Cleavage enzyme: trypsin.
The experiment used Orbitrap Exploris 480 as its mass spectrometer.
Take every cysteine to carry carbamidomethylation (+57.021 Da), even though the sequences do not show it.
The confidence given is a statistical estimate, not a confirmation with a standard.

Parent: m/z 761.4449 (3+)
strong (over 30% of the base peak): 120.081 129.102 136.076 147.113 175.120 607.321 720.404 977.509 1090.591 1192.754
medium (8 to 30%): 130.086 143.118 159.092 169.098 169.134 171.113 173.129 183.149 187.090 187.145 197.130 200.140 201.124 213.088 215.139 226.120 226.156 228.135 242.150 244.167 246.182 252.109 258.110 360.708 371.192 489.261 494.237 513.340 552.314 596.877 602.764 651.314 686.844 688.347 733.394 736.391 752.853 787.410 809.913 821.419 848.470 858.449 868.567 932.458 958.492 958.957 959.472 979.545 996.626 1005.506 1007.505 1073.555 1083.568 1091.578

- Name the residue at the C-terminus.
  Lysine, K.

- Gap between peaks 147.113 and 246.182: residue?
  Gap 99.069: valine (V), residue mass 99.068.

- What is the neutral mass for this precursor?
  2281.313 Da, i.e. (m/z − 1.00728) × 3.

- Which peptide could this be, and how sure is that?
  {"HNLELIQELPVQNLKPAVVK": "99%"}

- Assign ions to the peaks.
  129.102 is y1-H2O+; 130.086 is y1-NH3+; 147.113 is y1+; 173.129 is y3++; 246.182 is y2+; 252.109 is b2+; 360.708 is b6++; 371.192 is IQE internal; 489.261 is b8++; 494.237 is b4+; 513.340 is y5+; 552.314 is PVQNL internal; 596.877 is y11++; 607.321 is b5+; 720.404 is b6+; 848.470 is b7+; 868.567 is y8+; 977.509 is b8+; 996.626 is y9+; 1073.555 is b9-NH3+; 1090.591 is b9+; 1192.754 is y11+

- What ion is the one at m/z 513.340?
  m/z 513.340 is identified as y5+, representing the last 5 residues (PAVVK), charge 1+.

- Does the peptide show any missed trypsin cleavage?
  None.